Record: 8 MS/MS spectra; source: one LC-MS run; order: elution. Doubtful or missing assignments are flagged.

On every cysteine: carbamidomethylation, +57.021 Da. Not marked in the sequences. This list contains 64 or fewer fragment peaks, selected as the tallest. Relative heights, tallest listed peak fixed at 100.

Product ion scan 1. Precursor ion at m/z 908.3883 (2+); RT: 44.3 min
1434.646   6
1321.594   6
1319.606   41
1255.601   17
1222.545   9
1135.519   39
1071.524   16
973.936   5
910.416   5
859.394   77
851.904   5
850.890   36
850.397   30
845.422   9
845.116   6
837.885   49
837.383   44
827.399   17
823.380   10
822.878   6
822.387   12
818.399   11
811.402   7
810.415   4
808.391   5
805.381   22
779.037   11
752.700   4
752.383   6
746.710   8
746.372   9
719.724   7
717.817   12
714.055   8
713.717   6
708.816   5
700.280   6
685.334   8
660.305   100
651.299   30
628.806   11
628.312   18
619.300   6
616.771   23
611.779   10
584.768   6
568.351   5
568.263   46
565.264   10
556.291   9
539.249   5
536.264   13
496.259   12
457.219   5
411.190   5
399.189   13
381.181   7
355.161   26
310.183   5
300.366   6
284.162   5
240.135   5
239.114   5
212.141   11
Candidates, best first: {"T(ph)SIDPSPESHEVM(ox)ER(+6)": 0.65, "TS(ph)IDPSPESHEVM(ox)ER(+6)": 0.35}
Localization is not certain.
Species: Homo sapiens
What each peak is for the leading candidate:
1434.646   6 "y12"
1321.594   6 "?"
1319.606   41 "y11"
1255.601   17 "y11-CH4SO"
1222.545   9 "y10"
1135.519   39 "y9"
1071.524   16 "y9-CH4SO"
973.936   5 "?"
910.416   5 "?"
859.394   77 "p-H3PO4^2"
851.904   5 "?"
850.890   36 "?"
850.397   30 "?"
845.422   9 "y7-CH4SO"
845.116   6 "?"
837.885   49 "?"
837.383   44 "?"
827.399   17 "?"
823.380   10 "?"
822.878   6 "?"
822.387   12 "y6"
818.399   11 "?"
811.402   7 "?"
810.415   4 "?"
808.391   5 "?"
805.381   22 "?"
779.037   11 "?"
752.700   4 "?"
752.383   6 "?"
746.710   8 "?"
746.372   9 "?"
719.724   7 "?"
717.817   12 "y12^2"
714.055   8 "?"
713.717   6 "?"
708.816   5 "y12-H2O^2"
700.280   6 "?"
685.334   8 "y5"
660.305   100 "y11^2"
651.299   30 "y11-H2O^2"
628.806   11 "?"
628.312   18 "?"
619.300   6 "?"
616.771   23 "?"
611.779   10 "y10^2"
584.768   6 "?"
568.351   5 "?"
568.263   46 "y9^2"
565.264   10 "?"
556.291   9 "y4"
539.249   5 "?"
536.264   13 "y9-CH4SO^2"
496.259   12 "?"
457.219   5 "y3"
411.190   5 "int(PSPE)"
399.189   13 "b4-H3PO4"
381.181   7 "?"
355.161   26 "?"
310.183   5 "y2"
300.366   6 "?"
284.162   5 "b3-H3PO4"
240.135   5 "?"
239.114   5 "?"
212.141   11 "?"

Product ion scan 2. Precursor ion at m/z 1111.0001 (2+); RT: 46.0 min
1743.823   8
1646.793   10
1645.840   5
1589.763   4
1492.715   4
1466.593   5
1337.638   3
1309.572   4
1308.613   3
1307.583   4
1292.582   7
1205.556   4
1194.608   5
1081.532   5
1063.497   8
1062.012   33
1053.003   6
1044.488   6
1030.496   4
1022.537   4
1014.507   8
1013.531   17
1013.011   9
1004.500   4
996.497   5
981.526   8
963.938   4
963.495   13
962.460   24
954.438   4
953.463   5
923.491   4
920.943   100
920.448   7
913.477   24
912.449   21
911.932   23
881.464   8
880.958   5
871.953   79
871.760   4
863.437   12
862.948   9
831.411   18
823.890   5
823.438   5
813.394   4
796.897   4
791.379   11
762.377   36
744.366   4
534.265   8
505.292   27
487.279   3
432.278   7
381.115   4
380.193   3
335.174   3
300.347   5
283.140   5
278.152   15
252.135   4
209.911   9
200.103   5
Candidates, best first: {"AQT(ph)PPGPSLSGSK(+4)S(ph)PCPQEK(+4)": 0.70, "AQT(ph)PPGPSLSGS(ph)K(+4)SPCPQEK(+4)": 0.25}
Localization is not certain.
Species: Homo sapiens
What each peak is for the leading candidate:
1743.823   8 "y16"
1646.793   10 "?"
1645.840   5 "y16-H3PO4"
1589.763   4 "y14"
1492.715   4 "?"
1466.593   5 "?"
1337.638   3 "?"
1309.572   4 "?"
1308.613   3 "?"
1307.583   4 "?"
1292.582   7 "y11"
1205.556   4 "y10"
1194.608   5 "y11-H3PO4"
1081.532   5 "?"
1063.497   8 "?"
1062.012   33 "p-H3PO4^2"
1053.003   6 "?"
1044.488   6 "?"
1030.496   4 "?"
1022.537   4 "?"
1014.507   8 "?"
1013.531   17 "?"
1013.011   9 "?"
1004.500   4 "?"
996.497   5 "?"
981.526   8 "?"
963.938   4 "?"
963.495   13 "?"
962.460   24 "y18-H3PO4^2"
954.438   4 "?"
953.463   5 "?"
923.491   4 "?"
920.943   100 "y17^2"
920.448   7 "?"
913.477   24 "?"
912.449   21 "?"
911.932   23 "y17-H2O^2"
881.464   8 "?"
880.958   5 "?"
871.953   79 "y17-H3PO4^2"
871.760   4 "?"
863.437   12 "?"
862.948   9 "?"
831.411   18 "?"
823.890   5 "y15^2"
823.438   5 "?"
813.394   4 "?"
796.897   4 "?"
791.379   11 "?"
762.377   36 "y6"
744.366   4 "y6-H2O"
534.265   8 "b6-H3PO4"
505.292   27 "y4"
487.279   3 "y4-H2O"
432.278   7 "?"
381.115   4 "b3"
380.193   3 "b4-H3PO4"
335.174   3 "?"
300.347   5 "?"
283.140   5 "b3-H3PO4"
278.152   15 "?"
252.135   4 "int(PPG)"
209.911   9 "?"
200.103   5 "b2"

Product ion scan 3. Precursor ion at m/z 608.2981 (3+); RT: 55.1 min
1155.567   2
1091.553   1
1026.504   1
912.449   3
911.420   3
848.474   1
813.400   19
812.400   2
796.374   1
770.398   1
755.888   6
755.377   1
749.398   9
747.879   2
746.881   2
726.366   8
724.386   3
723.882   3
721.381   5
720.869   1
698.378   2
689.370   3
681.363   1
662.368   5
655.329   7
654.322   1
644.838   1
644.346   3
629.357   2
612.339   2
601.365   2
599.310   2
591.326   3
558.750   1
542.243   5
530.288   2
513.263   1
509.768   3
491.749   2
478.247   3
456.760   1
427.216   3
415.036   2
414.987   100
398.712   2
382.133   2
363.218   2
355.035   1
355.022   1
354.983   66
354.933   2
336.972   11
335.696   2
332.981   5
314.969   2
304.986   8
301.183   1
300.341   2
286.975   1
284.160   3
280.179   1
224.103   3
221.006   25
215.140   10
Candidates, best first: {"TLS(ph)PGK(+4)ENVSALDM(ox)EK(+4)": 0.99}
Calculated monoisotopic mass: 1821.8671 Da | Precursor mass error: +2.9 ppm | Explained intensity: 30% | Species: Homo sapiens
What each peak is:
1155.567   2 "y10"
1091.553   1 "y10-CH4SO"
1026.504   1 "y9"
912.449   3 "y8"
911.420   3 "b8"
848.474   1 "y8-CH4SO"
813.400   19 "y7"
812.400   2 "?"
796.374   1 "y7-NH3"
770.398   1 "?"
755.888   6 "y14-H3PO4^2"
755.377   1 "?"
749.398   9 "y7-CH4SO"
747.879   2 "?"
746.881   2 "?"
726.366   8 "y6"
724.386   3 "?"
723.882   3 "?"
721.381   5 "y13^2"
720.869   1 "?"
698.378   2 "?"
689.370   3 "?"
681.363   1 "?"
662.368   5 "y6-CH4SO"
655.329   7 "y5"
654.322   1 "?"
644.838   1 "?"
644.346   3 "y11^2"
629.357   2 "int(PGK(+4)ENV)"
612.339   2 "y11-CH4SO^2"
601.365   2 "?"
599.310   2 "?"
591.326   3 "y5-CH4SO"
558.750   1 "?"
542.243   5 "y4"
530.288   2 "int(PGK(+4)EN)"
513.263   1 "?"
509.768   3 "?"
491.749   2 "?"
478.247   3 "y4-CH4SO"
456.760   1 "b9-H3PO4^2"
427.216   3 "y3"
415.036   2 "?"
414.987   100 "?"
398.712   2 "?"
382.133   2 "b3"
363.218   2 "y3-CH4SO"
355.035   1 "?"
355.022   1 "?"
354.983   66 "?"
354.933   2 "?"
336.972   11 "?"
335.696   2 "?"
332.981   5 "?"
314.969   2 "?"
304.986   8 "?"
301.183   1 "?"
300.341   2 "?"
286.975   1 "?"
284.160   3 "b3-H3PO4"
280.179   1 "y2"
224.103   3 "?"
221.006   25 "?"
215.140   10 "b2"

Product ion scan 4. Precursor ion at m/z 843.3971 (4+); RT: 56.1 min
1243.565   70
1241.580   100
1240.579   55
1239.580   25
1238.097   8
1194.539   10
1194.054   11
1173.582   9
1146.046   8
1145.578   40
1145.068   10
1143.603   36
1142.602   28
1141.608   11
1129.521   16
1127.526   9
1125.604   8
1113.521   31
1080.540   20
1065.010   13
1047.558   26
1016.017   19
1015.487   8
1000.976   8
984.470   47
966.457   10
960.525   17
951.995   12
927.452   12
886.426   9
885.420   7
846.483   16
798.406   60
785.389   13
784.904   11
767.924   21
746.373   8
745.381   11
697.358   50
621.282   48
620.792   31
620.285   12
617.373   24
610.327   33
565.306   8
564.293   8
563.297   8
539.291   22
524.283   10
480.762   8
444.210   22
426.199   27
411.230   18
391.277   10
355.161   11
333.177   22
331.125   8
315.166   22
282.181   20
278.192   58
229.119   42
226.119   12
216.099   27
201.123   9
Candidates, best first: {"SDSIR(+6)PALNSPVER(+6)PS(ph)SDQEEGETSAQTER(+6)": 0.55, "SDSIR(+6)PALNSPVER(+6)PSS(ph)DQEEGETSAQTER(+6)": 0.40}
Localization is not certain.
Species: Homo sapiens
What each peak is for the leading candidate:
1243.565   70 "?"
1241.580   100 "?"
1240.579   55 "?"
1239.580   25 "?"
1238.097   8 "b23-H3PO4^2"
1194.539   10 "?"
1194.054   11 "b21^2"
1173.582   9 "b22-H3PO4^2"
1146.046   8 "?"
1145.578   40 "?"
1145.068   10 "b21-H3PO4^2"
1143.603   36 "?"
1142.602   28 "?"
1141.608   11 "?"
1129.521   16 "b20^2"
1127.526   9 "?"
1125.604   8 "?"
1113.521   31 "y10"
1080.540   20 "b20-H3PO4^2"
1065.010   13 "b19^2"
1047.558   26 "b10"
1016.017   19 "b19-H3PO4^2"
1015.487   8 "?"
1000.976   8 "b18^2"
984.470   47 "y9"
966.457   10 "y9-H2O"
960.525   17 "b9"
951.995   12 "b18-H3PO4^2"
927.452   12 "y8"
886.426   9 "?"
885.420   7 "?"
846.483   16 "b8"
798.406   60 "y7"
785.389   13 "?"
784.904   11 "?"
767.924   21 "b14^2"
746.373   8 "?"
745.381   11 "?"
697.358   50 "y6"
621.282   48 "?"
620.792   31 "?"
620.285   12 "?"
617.373   24 "?"
610.327   33 "y5"
565.306   8 "b5"
564.293   8 "b11-NH3^2"
563.297   8 "?"
539.291   22 "y4"
524.283   10 "b10^2"
480.762   8 "b9^2"
444.210   22 "?"
426.199   27 "?"
411.230   18 "y3"
391.277   10 "?"
355.161   11 "?"
333.177   22 "?"
331.125   8 "int(SDQ)"
315.166   22 "int(LNS)"
282.181   20 "int(PAL)"
278.192   58 "?"
229.119   42 "?"
226.119   12 "?"
216.099   27 "?"
201.123   9 "?"

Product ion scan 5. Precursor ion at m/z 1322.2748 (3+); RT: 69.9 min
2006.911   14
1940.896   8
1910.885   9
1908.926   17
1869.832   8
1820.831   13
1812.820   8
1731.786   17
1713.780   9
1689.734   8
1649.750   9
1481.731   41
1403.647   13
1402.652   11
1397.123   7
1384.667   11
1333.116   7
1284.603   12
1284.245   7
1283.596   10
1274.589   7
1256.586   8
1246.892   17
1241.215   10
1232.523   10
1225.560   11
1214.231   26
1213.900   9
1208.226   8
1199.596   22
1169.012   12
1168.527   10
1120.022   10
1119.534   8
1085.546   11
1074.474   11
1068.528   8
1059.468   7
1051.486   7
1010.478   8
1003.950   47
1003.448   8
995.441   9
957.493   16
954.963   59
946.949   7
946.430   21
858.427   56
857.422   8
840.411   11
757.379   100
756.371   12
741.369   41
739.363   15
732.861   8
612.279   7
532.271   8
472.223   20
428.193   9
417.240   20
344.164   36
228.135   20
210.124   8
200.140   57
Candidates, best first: {"QVPVM(ox)QGTGMQGASIQGGSQPGGFS(ph)PGQNQVTPQDHEK(+4)": 0.85}
Calculated monoisotopic mass: 3963.7819 Da | Precursor mass error: +5.2 ppm | Explained intensity: 73% | Species: Homo sapiens
What each peak is:
2006.911   14 "y18"
1940.896   8 "b20-H2O"
1910.885   9 "?"
1908.926   17 "y18-H3PO4"
1869.832   8 "?"
1820.831   13 "y35^2"
1812.820   8 "b19-H2O"
1731.786   17 "?"
1713.780   9 "?"
1689.734   8 "?"
1649.750   9 "?"
1481.731   41 "y13"
1403.647   13 "?"
1402.652   11 "?"
1397.123   7 "?"
1384.667   11 "y12"
1333.116   7 "?"
1284.603   12 "b13-H2O isotope"
1284.245   7 "?"
1283.596   10 "b13-H2O"
1274.589   7 "?"
1256.586   8 "?"
1246.892   17 "?"
1241.215   10 "?"
1232.523   10 "?"
1225.560   11 "?"
1214.231   26 "?"
1213.900   9 "?"
1208.226   8 "?"
1199.596   22 "y10"
1169.012   12 "?"
1168.527   10 "y22^2"
1120.022   10 "?"
1119.534   8 "y22-H3PO4^2"
1085.546   11 "y9"
1074.474   11 "?"
1068.528   8 "y9-NH3"
1059.468   7 "y19-NH3^2"
1051.486   7 "?"
1010.478   8 "?"
1003.950   47 "y18^2"
1003.448   8 "?"
995.441   9 "y18-NH3^2"
957.493   16 "y8"
954.963   59 "y18-H3PO4^2"
946.949   7 "?"
946.430   21 "y17-H2O^2"
858.427   56 "y7"
857.422   8 "b8"
840.411   11 "y7-H2O"
757.379   100 "y6"
756.371   12 "b7"
741.369   41 "y13^2"
739.363   15 "y6-H2O"
732.861   8 "y13-NH3^2"
612.279   7 "?"
532.271   8 "y4"
472.223   20 "int(PVM(ox)Q)"
428.193   9 "?"
417.240   20 "y3"
344.164   36 "int(PVM(ox))"
228.135   20 "b2"
210.124   8 "b2-H2O"
200.140   57 "a2"

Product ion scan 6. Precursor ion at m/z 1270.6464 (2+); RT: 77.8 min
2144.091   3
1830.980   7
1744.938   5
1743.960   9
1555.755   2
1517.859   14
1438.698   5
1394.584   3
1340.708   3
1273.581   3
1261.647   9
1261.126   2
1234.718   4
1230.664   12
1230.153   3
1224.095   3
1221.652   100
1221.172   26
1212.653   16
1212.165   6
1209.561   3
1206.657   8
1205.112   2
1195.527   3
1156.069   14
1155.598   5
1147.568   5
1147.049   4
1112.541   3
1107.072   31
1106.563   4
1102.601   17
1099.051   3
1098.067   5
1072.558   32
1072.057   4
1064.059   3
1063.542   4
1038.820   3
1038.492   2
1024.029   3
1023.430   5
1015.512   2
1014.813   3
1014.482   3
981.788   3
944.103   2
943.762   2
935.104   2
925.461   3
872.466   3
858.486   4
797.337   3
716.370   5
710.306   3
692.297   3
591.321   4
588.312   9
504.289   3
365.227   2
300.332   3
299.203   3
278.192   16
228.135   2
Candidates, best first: {"K(+4)PS(ph)PSESPEPWK(+4)PFPAVSPEPR(+6)": 0.98}
Calculated monoisotopic mass: 2539.2695 Da | Precursor mass error: +3.4 ppm | Explained intensity: 66% | Species: Homo sapiens
What each peak is:
2144.091   3 "y19"
1830.980   7 "y16"
1744.938   5 "?"
1743.960   9 "y15"
1555.755   2 "?"
1517.859   14 "y13"
1438.698   5 "b12"
1394.584   3 "?"
1340.708   3 "b12-H3PO4"
1273.581   3 "?"
1261.647   9 "p-H2O^2"
1261.126   2 "?"
1234.718   4 "y11"
1230.664   12 "?"
1230.153   3 "?"
1224.095   3 "?"
1221.652   100 "p-H3PO4^2"
1221.172   26 "?"
1212.653   16 "?"
1212.165   6 "?"
1209.561   3 "?"
1206.657   8 "?"
1205.112   2 "?"
1195.527   3 "?"
1156.069   14 "y20^2"
1155.598   5 "y21-H3PO4^2"
1147.568   5 "?"
1147.049   4 "y20-H2O^2"
1112.541   3 "?"
1107.072   31 "y20-H3PO4^2"
1106.563   4 "?"
1102.601   17 "y10"
1099.051   3 "?"
1098.067   5 "?"
1072.558   32 "y19^2"
1072.057   4 "?"
1064.059   3 "y19-NH3^2"
1063.542   4 "y19-H2O^2"
1038.820   3 "?"
1038.492   2 "?"
1024.029   3 "y18^2"
1023.430   5 "b9"
1015.512   2 "y18-NH3^2"
1014.813   3 "?"
1014.482   3 "?"
981.788   3 "?"
944.103   2 "?"
943.762   2 "?"
935.104   2 "?"
925.461   3 "b9-H3PO4"
872.466   3 "y15^2"
858.486   4 "y8"
797.337   3 "b7"
716.370   5 "?"
710.306   3 "b6"
692.297   3 "b6-H2O"
591.321   4 "y5"
588.312   9 "?"
504.289   3 "y4"
365.227   2 "?"
300.332   3 "?"
299.203   3 "b3-H3PO4"
278.192   16 "y2"
228.135   2 "?"

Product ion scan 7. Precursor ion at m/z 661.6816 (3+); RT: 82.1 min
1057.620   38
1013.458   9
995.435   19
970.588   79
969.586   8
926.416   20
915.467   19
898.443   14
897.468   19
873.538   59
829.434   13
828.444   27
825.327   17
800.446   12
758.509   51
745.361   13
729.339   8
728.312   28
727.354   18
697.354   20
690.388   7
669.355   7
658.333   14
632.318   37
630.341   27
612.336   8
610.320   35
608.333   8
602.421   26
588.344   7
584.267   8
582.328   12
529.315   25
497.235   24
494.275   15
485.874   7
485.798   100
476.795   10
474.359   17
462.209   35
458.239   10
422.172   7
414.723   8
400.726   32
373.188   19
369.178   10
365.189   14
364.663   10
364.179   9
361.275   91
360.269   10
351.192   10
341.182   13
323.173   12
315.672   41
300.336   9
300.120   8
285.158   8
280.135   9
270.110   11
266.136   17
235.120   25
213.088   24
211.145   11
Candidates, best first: {"GIPHSAS(ph)PVSPDGVQIPLK(+4)": 0.80, "GIPHS(ph)ASPVSPDGVQIPLK(+4)": 0.20}
Localization is not certain.
Species: Homo sapiens
What each peak is for the leading candidate:
1057.620   38 "y10"
1013.458   9 "?"
995.435   19 "b10-H2O"
970.588   79 "y9"
969.586   8 "?"
926.416   20 "b9"
915.467   19 "b10-H3PO4"
898.443   14 "?"
897.468   19 "?"
873.538   59 "y8"
829.434   13 "?"
828.444   27 "b9-H3PO4"
825.327   17 "?"
800.446   12 "?"
758.509   51 "y7"
745.361   13 "?"
729.339   8 "?"
728.312   28 "?"
727.354   18 "?"
697.354   20 "?"
690.388   7 "?"
669.355   7 "?"
658.333   14 "?"
632.318   37 "b7-H3PO4"
630.341   27 "?"
612.336   8 "?"
610.320   35 "int(PDGVQI)"
608.333   8 "?"
602.421   26 "y5"
588.344   7 "?"
584.267   8 "?"
582.328   12 "?"
529.315   25 "y10^2"
497.235   24 "int(PDGVQ)"
494.275   15 "?"
485.874   7 "?"
485.798   100 "y9^2"
476.795   10 "y9-H2O^2"
474.359   17 "y4"
462.209   35 "?"
458.239   10 "b10-H3PO4^2"
422.172   7 "?"
414.723   8 "b9-H3PO4^2"
400.726   32 "?"
373.188   19 "?"
369.178   10 "int(PDGV)"
365.189   14 "b8-H3PO4^2"
364.663   10 "?"
364.179   9 "?"
361.275   91 "y3"
360.269   10 "?"
351.192   10 "?"
341.182   13 "?"
323.173   12 "?"
315.672   41 "?"
300.336   9 "?"
300.120   8 "int(SPD)"
285.158   8 "int(GVQ)"
280.135   9 "?"
270.110   11 "int(PDG)"
266.136   17 "?"
235.120   25 "int(PH)"
213.088   24 "int(PD)"
211.145   11 "int(IP)"

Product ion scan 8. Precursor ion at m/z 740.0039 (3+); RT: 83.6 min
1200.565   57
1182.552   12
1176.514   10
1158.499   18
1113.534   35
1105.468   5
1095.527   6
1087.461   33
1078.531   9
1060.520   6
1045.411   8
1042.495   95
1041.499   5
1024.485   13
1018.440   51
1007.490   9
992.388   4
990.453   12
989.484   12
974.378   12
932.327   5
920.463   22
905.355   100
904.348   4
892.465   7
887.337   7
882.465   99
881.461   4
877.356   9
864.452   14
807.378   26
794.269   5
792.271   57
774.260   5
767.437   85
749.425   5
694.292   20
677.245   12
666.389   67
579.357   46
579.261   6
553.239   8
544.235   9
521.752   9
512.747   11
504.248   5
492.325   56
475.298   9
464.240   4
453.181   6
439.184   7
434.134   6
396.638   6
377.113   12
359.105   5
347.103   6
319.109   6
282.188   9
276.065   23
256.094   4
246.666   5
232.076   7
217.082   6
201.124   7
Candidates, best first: {"TR(+6)S(ph)MDDLLSACDTSSPLTR(+6)": 0.95}
Calculated monoisotopic mass: 2216.9846 Da | Precursor mass error: +2.4 ppm | Explained intensity: 92% | Species: Homo sapiens
What each peak is:
1200.565   57 "y11"
1182.552   12 "y11-H2O"
1176.514   10 "b10"
1158.499   18 "b10-H2O"
1113.534   35 "y10"
1105.468   5 "b9"
1095.527   6 "y10-H2O"
1087.461   33 "b9-H2O"
1078.531   9 "b10-H3PO4"
1060.520   6 "?"
1045.411   8 "?"
1042.495   95 "y9"
1041.499   5 "?"
1024.485   13 "y9-H2O"
1018.440   51 "b8"
1007.490   9 "b9-H3PO4"
992.388   4 "?"
990.453   12 "?"
989.484   12 "?"
974.378   12 "?"
932.327   5 "?"
920.463   22 "b8-H3PO4"
905.355   100 "b7"
904.348   4 "?"
892.465   7 "?"
887.337   7 "b7-H2O"
882.465   99 "y8"
881.461   4 "?"
877.356   9 "a7"
864.452   14 "y8-H2O"
807.378   26 "b7-H3PO4"
794.269   5 "?"
792.271   57 "b6"
774.260   5 "b6-H2O"
767.437   85 "y7"
749.425   5 "y7-H2O"
694.292   20 "b6-H3PO4"
677.245   12 "b5"
666.389   67 "y6"
579.357   46 "y5"
579.261   6 "b5-H3PO4"
553.239   8 "b9^2"
544.235   9 "b9-H2O^2"
521.752   9 "y9^2"
512.747   11 "y9-H2O^2"
504.248   5 "b9-H3PO4^2"
492.325   56 "y4"
475.298   9 "y4-NH3"
464.240   4 "b4-H3PO4"
453.181   6 "b7^2"
439.184   7 "?"
434.134   6 "int(SACD)"
396.638   6 "b6^2"
377.113   12 "int(CDT)"
359.105   5 "int(CDT-H2O)"
347.103   6 "int(ACD)"
319.109   6 "int(SAC)"
282.188   9 "y2"
276.065   23 "int(CD)"
256.094   4 "?"
246.666   5 "y4^2"
232.076   7 "int(AC)"
217.082   6 "int(DT)"
201.124   7 "int(LS)"

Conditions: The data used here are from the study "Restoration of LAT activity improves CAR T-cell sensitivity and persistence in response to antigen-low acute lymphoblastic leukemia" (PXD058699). Taxonomy: Homo sapiens. SDS/TCEP lysis, SP3 digestion with Lys-C/trypsin, TiO2 then Fe-NTA phosphopeptide enrichment, high-pH C18 fractionation into 12 concatenated fractions; SILAC (light/medium/heavy) analysed on Q Exactive HF-X. The sample: strain: Jurkat (CD22BBz CAR clone) co-incubated with NALM6; material: cells; time: 15 min co-incubation; extract: phosphopeptides (TiO2 and Fe-NTA enrichment); fraction: high pH fraction 11. Digestion was done with trypsin. Spectra were acquired by HCD fragmentation; the instrument was Q Exactive HF-X.